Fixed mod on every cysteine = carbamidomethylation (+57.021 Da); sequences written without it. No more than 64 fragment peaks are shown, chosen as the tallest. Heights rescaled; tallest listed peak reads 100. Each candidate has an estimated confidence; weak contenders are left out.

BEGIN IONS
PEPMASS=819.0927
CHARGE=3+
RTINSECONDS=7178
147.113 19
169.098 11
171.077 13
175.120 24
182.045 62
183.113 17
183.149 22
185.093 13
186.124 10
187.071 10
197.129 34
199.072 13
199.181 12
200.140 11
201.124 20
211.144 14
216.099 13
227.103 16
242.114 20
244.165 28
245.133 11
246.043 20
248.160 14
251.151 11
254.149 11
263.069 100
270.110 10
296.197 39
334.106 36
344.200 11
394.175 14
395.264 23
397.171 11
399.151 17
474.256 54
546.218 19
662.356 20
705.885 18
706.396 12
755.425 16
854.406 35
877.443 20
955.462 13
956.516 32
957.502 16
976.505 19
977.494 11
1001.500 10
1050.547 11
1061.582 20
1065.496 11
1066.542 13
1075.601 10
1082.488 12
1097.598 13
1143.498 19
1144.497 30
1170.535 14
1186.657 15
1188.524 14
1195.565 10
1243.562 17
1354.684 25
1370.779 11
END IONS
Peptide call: DM(ox)APLPESEVALGKDVVTLPETK (good)
Chemical formula: C107H179N25O38S
Monoisotopic mass: 2454.2564 Da
Bonds covered: 8 of 22
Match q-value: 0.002
Taxon: Rattus norvegicus
Neutral mass: 2454.256 Da
Order taken from the database: D1-M2, P4-L5, P6-V10, A11-L12, G13-L19, P20-E21
Peak labels:
y1: 147.113
b2-CH4SO: 199.072
y2: 248.160
b2: 263.069
b3-CH4SO: 270.110
b3: 334.106
y4: 474.256
y18++: 956.516
y20++: 1061.582
y11: 1186.657
y13: 1370.779

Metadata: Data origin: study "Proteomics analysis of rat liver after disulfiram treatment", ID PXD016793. Origin (species): Rattus norvegicus. Proteins were proteolysed with trypsin. These are HCD spectra acquired on Q Exactive.